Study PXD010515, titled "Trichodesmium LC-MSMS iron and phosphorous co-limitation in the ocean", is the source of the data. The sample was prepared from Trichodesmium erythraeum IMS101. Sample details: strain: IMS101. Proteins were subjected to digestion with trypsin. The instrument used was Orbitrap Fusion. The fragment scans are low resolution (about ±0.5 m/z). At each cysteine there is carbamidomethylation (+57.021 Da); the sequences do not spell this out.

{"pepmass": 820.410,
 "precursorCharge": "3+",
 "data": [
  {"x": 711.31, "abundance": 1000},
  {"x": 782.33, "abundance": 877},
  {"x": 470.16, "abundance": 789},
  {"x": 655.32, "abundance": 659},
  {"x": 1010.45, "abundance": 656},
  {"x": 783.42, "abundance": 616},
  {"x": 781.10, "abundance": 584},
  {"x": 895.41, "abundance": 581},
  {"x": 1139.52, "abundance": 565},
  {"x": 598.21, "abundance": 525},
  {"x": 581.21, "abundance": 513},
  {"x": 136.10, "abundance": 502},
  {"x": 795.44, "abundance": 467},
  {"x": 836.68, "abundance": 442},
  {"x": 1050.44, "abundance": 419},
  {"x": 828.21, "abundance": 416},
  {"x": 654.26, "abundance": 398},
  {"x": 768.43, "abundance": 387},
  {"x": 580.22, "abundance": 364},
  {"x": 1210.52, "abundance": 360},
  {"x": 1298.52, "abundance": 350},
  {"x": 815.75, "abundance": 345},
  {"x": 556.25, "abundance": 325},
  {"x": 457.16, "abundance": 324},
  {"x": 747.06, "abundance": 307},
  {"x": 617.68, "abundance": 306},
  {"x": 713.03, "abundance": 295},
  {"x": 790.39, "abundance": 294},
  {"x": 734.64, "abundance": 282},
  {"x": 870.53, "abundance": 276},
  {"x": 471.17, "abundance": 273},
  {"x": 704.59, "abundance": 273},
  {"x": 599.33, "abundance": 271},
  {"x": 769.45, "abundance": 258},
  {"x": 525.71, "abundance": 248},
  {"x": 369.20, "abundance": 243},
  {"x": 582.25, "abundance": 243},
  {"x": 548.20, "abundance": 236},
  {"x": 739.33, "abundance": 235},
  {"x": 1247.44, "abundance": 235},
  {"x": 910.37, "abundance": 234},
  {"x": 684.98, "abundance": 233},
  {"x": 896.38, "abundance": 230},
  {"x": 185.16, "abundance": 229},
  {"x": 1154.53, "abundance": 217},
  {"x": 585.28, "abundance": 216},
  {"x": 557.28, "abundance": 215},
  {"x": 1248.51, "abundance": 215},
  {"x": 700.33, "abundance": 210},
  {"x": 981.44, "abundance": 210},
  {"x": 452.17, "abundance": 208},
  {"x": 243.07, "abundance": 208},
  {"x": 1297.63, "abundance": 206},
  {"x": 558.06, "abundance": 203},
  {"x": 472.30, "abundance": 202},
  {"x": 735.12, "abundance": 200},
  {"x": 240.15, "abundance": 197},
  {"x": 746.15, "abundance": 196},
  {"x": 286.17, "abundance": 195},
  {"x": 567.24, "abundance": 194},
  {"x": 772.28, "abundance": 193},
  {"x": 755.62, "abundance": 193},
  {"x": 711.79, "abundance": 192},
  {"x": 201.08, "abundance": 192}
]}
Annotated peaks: 470.16: y3 +CYK; 598.21: y4 +Q; 711.31: y5 +L; 782.33: y6 +A; 895.41: y7 +I; 1010.45: y8 +D; 1139.52: y9 +E; 1210.52: y10 +A; 1297.63: y11 +S; 243.07: b2 +NK; 457.16: b4 +DV; 556.25: b5 +V; 655.32: b6 +V; 768.43: b7 +L; 452.17: y3-H2O; 580.22: y4-H2O; 981.44: b10-H2O; 136.10: imm Y; 471.17: y3 iso1; 599.33: y4 iso1; 896.38: y7 iso1
Shortlist:
1. NKDVVVLGSSYSAEDIALQCYK	99%
Elemental formula: C107H171N27O37S
Backbone bonds with an ion: 14 of 21
Protein: Trimethylamine monooxygenase (Tery_0516, Q118V5)
Location: 194-215
Observed mass: 2458.208 Da
Residues the ladder does not order: N1-K2, D3-V4, G8-Y11, C20-K22